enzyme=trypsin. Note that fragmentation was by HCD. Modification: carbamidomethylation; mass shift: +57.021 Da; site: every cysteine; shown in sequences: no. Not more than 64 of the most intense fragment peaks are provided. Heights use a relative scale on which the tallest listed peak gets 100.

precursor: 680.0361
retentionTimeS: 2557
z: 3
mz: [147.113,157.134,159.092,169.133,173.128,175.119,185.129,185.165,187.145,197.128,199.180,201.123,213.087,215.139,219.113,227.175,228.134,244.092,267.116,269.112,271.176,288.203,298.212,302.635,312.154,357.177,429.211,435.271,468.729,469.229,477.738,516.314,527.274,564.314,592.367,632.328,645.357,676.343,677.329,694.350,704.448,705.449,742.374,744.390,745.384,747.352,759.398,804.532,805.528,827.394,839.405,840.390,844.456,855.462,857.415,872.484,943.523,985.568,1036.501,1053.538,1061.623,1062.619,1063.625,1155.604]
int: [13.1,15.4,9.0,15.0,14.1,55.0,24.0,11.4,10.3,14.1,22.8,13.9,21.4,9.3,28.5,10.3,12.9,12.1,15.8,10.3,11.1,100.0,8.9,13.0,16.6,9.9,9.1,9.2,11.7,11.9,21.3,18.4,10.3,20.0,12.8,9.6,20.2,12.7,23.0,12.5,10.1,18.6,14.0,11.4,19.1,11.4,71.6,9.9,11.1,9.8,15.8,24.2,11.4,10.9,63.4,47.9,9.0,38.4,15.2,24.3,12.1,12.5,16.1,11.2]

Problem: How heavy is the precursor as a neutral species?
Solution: Take the m/z, subtract 1.00728, multiply what remains by 3, and you get 2037.086 Da.

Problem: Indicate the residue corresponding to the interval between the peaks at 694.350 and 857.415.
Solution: Gap of 163.065 observed, consistent with residue mass 163.063 for tyrosine (Y).

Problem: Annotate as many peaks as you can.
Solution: y1 = 175.119, y2 = 288.203, y4 = 516.314, y5 = 645.357, y6 = 759.398, y7 = 872.484, y8 = 985.568, y14 2+ = 855.462, b6 = 694.350, b7 = 857.415, b7 2+ = 429.211, b8 2+ = 477.738, b9 = 1053.538, b9 2+ = 527.274, y2-NH3 = 271.176, y6-NH3 = 742.374, b3-NH3 = 312.154, b6-H2O = 676.343, b6-NH3 = 677.329, b7-H2O = 839.405, b7-NH3 = 840.390, b8-H2O 2+ = 468.729, b8-NH3 2+ = 469.229, b9-NH3 = 1036.501, PV-CO internal = 169.133, LS-CO internal = 173.128, PV internal = 197.128, LL-CO internal = 199.180, LS internal = 201.123, LL internal = 227.175, LN internal = 228.134, NE internal = 244.092, LNE internal = 357.177

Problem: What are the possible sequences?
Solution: QLSHLDYPVLLNEIDLR, probability 99%

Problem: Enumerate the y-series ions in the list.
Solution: y1, y2, y4, y5, y6, y7, y8 and y14.